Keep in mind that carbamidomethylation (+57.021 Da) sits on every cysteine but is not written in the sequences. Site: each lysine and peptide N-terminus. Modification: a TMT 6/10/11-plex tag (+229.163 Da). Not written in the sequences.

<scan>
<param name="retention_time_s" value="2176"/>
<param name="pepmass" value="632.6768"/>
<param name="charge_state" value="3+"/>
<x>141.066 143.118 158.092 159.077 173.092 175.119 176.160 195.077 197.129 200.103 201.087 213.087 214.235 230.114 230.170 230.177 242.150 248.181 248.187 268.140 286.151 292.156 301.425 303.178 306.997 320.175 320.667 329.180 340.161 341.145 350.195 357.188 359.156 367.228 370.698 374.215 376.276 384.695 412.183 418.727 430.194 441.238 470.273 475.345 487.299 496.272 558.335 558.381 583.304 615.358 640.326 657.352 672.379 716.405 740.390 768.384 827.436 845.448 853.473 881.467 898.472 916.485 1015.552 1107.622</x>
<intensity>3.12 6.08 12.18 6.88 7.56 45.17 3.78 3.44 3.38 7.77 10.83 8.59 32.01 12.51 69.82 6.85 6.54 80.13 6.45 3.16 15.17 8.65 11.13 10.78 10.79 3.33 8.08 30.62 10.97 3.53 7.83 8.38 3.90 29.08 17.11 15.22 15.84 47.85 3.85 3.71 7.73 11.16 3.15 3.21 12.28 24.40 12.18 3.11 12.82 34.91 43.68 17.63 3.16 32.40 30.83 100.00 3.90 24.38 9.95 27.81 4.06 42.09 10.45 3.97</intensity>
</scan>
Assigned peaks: 175.119 -> y1 +R; 303.178 -> y2 +Q; 374.215 -> y3 +A; 487.299 -> y4 +L; 558.335 -> y5 +A; 615.358 -> y6 +G; 716.405 -> y7 +T; 845.448 -> y8 +E; 916.485 -> y9 +A; 1015.552 -> y10 +V; 367.228 -> b1 +H; 496.272 -> b2 +E; 583.304 -> b3 +S; 292.156 -> b3^2+; 640.326 -> b4 +G; 320.667 -> b4^2+; 768.384 -> b5 +Q; 384.695 -> b5^2+; 881.467 -> b6 +L; 441.238 -> b6^2+; 158.092 -> y1-17; 286.151 -> y2-17; 357.188 -> y3-17; 470.273 -> y4-17; 350.195 -> y7-17^2+; 827.436 -> y8-18; 898.472 -> y9-18; 740.390 -> a5; 853.473 -> a6; 141.066 -> int TG-18; 159.077 -> int TG; 173.092 -> int AE-28; 200.103 -> int AQ; 201.087 -> int AE; 230.114 -> int TGA; 242.150 -> int QL; 359.156 -> int AETG; 230.170 -> whole tag
ID: HESGQLVAETGALAQR
Certainty: 0.99
Formula: C77[13C]4H135N24[15N]O27
Precursor error: +1.2 ppm
From protein: Tektin-4 (Tekt4, Q149S1)
Residues: 79-94
Neutral mass: 1895.009 Da
Stretches of unproven order: none

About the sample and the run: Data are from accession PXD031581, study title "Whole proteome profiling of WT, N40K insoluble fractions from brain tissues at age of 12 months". The sample derives from Mus musculus. Experimental condition: run type: fraction series; material: hippocampus; time: 12 months of age; extract: RIPA-insoluble fraction (8 M urea, 2% SDS); tmt mix: wild type and N40K transgenic; fraction: 29. The proteins were cleaved with trypsin. Instrument: Q Exactive HF, HCD.